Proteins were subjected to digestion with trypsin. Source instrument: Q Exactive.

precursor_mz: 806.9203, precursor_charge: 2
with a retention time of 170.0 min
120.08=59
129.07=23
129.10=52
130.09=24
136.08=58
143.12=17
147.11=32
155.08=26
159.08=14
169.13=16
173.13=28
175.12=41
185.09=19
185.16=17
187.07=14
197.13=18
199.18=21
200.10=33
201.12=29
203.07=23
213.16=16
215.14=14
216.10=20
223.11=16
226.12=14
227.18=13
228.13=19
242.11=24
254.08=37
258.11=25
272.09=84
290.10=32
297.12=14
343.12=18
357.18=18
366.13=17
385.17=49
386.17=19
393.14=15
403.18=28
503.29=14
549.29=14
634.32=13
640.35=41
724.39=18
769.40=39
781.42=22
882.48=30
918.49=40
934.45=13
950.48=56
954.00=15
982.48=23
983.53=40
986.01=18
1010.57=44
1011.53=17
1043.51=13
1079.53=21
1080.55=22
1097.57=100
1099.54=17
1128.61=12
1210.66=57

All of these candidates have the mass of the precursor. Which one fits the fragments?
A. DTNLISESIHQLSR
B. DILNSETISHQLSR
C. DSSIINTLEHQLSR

C fits best. Matching the b and y ions to the spectrum gives 3 for A, 3 for B and 12 for C.

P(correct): 99%
Peak assignments:
y1 +R	175.12
y4 +QLS	503.29
y5 +H	640.35
y6 +E	769.40
y7 +L	882.48
y8 +T	983.53
y9 +N	1097.57
y9(2+)	549.29
y10 +I	1210.66
b2 +DS	203.07
b3 +S	290.10
b4 +I	403.18
y9-17	1080.55
b3-18	272.09
b4-18	385.17